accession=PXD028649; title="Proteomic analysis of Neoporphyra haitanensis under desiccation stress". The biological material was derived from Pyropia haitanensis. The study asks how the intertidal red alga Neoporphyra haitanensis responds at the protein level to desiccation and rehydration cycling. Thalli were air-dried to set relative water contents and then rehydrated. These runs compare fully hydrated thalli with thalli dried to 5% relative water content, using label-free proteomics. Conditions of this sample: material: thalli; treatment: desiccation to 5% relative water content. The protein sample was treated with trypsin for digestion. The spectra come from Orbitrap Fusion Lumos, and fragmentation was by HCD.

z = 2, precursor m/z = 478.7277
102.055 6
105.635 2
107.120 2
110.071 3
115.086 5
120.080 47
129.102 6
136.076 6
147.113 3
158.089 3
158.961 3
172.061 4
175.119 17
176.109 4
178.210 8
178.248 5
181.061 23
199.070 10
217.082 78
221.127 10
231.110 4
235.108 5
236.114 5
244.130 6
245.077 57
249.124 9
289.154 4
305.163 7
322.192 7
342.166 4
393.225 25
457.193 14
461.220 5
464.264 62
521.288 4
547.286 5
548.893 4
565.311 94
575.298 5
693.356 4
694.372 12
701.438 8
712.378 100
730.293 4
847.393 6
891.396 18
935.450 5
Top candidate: DEFTAAFR - 99%
Modified residues: none | Matched intensity: 74% | Observed mass: 955.441 Da
Marked peaks: 102.06 is immonium E | 120.08 is immonium F | 175.12 is y1 | 217.08 is a2 | 221.13 is int(FT-CO) | 244.13 is int(TAA) | 245.08 is b2 | 249.12 is int(FT) | 305.16 is y2-NH3 | 322.19 is y2 | 393.23 is y3 | 464.26 is y4 | 565.31 is y5 | 694.37 is y6-H2O | 712.38 is y6